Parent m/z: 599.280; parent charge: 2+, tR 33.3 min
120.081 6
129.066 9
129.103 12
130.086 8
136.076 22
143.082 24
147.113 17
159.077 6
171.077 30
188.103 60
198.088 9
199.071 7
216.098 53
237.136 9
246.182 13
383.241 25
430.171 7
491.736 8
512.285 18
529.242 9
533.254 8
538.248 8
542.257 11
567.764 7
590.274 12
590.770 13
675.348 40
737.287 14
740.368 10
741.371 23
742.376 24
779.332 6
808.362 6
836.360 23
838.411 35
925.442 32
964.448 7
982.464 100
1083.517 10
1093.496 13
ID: NTGSYYEHVK (confidence 99%)
Modifications: none; Chemical formula: C53H76N14O18; Matched intensity: 73%; Backbone bonds with an ion: 9 of 9; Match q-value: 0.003; Protein match: Cyclic GMP-AMP synthase (CGAS, Q8N884); Protein positions: 210-219; Species: Homo sapiens; Observed mass: 1196.545 Da; Termini: one end was not made by the enzyme; Stretches of unproven order: none
Peak labels: 147.113 is y1 | 246.182 is y2 | 383.241 is y3 | 512.285 is y4 | 675.348 is y5 | 838.411 is y6 | 925.442 is y7 | 982.464 is y8 | 491.736 is y8(2+) | 1083.517 is y9 | 542.257 is y9(2+) | 216.098 is b2 | 129.103 is y1-H2O | 130.086 is y1-NH3 | 964.448 is y8-H2O | 533.254 is y9-H2O(2+) | 198.088 is b2-H2O | 199.071 is b2-NH3 | 188.103 is a2 | 590.274 is p-H2O(2+) | 590.770 is p-NH3(2+) | 159.077 is int TG | 237.136 is int HV | 430.171 is int YEH | 529.242 is int YEHV | 136.076 is imm. Y

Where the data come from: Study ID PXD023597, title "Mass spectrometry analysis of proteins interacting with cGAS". Sample: Homo sapiens. Experimental condition: strain: HEK293A; material: cell lysate immunoprecipitate; extract: S-protein agarose pull-down, SDS-PAGE gel slices, trypsin digest. Enzymatic digestion was performed using trypsin. Spectra were acquired by HCD fragmentation; the instrument was LTQ Orbitrap Elite.